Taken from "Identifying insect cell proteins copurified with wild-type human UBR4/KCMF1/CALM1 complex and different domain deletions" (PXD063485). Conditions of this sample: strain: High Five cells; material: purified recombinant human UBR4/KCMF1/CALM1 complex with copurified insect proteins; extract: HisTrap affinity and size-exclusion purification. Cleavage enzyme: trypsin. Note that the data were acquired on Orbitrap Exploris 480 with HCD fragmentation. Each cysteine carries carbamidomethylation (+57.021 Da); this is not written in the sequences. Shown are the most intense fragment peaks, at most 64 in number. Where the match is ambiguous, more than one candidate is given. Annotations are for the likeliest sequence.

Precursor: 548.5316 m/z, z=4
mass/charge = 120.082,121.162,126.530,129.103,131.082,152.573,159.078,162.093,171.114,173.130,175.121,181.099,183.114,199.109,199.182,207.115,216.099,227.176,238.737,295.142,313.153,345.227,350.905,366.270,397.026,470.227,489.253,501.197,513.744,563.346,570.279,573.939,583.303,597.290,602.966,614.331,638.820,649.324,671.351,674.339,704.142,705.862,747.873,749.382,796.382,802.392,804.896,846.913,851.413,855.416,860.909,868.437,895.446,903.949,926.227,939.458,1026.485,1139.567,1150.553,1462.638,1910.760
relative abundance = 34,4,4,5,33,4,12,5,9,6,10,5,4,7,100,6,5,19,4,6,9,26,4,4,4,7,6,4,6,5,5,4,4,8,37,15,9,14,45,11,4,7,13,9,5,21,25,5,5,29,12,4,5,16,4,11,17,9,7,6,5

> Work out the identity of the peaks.
* 175.121 = y1 +R
* 345.227 = y3 +GI
* 614.331 = y6 +PGD
* 671.351 = y7 +G
* 802.392 = y8 +M
* 939.458 = y9 +H
* 470.227 = y9^2
* 1026.485 = y10 +S
* 513.744 = y10^2
* 1139.567 = y11 +L
* 638.820 = y12^2 +H
* 674.339 = y13^2 +A
* 747.873 = y14^2 +F
* 804.896 = y15^2 +N
* 855.416 = y16^2 +T
* 903.949 = y17^2 +P
* 602.966 = y17^3
* 227.176 = b2 +LI
* 796.382 = y15-NH3^2
* 846.913 = y16-NH3^2
* 199.182 = a2
* 131.082 = int SA-CO
* 159.078 = int SA
* 171.114 = int GI
* 181.099 = int PT-H2O
* 199.109 = int PT
* 216.099 = int TN
* 295.142 = int PTN-H2O
* 313.153 = int PTN
* 120.082 = immonium F

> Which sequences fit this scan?
LISAPTNFAHLSHMGPGDGIR (confident)

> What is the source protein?
non-specific serine/threonine protein kinase (LOC113507599, A0A7E5WZD4), residues 1675 to 1695.